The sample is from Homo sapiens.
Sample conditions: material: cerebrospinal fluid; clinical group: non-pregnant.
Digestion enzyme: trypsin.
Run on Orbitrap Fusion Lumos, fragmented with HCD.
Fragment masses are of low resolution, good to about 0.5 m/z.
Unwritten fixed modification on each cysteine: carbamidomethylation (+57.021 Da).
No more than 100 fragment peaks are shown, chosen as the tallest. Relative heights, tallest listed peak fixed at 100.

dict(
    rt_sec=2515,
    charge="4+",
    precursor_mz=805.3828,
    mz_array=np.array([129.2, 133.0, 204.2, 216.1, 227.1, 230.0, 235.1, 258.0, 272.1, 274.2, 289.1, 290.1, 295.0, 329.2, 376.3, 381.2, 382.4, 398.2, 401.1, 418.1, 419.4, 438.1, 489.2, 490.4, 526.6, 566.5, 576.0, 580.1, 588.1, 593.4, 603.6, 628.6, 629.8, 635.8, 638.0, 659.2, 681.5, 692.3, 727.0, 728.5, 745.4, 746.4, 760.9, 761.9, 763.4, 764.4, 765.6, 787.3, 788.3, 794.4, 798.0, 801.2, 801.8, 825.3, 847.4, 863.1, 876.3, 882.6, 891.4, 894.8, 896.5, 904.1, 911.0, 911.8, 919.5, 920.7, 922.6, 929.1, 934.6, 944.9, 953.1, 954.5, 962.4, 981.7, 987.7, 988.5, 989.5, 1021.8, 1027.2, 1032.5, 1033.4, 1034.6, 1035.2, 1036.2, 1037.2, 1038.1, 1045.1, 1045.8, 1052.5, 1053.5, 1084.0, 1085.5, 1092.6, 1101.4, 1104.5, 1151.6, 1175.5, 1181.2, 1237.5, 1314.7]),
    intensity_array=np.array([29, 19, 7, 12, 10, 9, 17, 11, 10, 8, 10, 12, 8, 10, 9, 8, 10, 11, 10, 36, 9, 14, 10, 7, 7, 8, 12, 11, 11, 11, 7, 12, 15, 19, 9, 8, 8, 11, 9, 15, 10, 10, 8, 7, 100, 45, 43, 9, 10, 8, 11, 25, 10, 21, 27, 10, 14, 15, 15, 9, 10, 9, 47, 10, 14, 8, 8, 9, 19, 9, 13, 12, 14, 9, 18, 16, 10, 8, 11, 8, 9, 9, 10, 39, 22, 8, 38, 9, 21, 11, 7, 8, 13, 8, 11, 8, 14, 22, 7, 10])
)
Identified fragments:
| m/z | ion |
|---|---|
| 419.4 | y(4) |
| 566.5 | y(5) |
| 1052.5 | y(9) |
| 1151.6 | y(10) |
| 1314.7 | y(11) |
| 876.3 | y(15)++ |
| 919.5 | y(16)++ |
| 659.2 | y(17)+++ |
| 1036.2 | y(18)++ |
| 1237.5 | y(21)++ |
| 911.0 | y(24)+++ |
| 258.0 | b(2) |
| 418.1 | b(3) |
| 489.2 | b(4) |
| 953.1 | b(17)++ |
| 1084.0 | b(19)++ |
| 133.0 | a(1) |
| 230.0 | a(2) |
| 801.2 | p-H2O++++ |
| 1053.5 | y(9) M+1 |
Potential peptides:
1) CPCASGLLCQPHSHSLVYVCKPTFVGSR(cit): weak
2) CPCASGLLCQ(deam)PHSHSLVYVCKPTFVGSR: very weak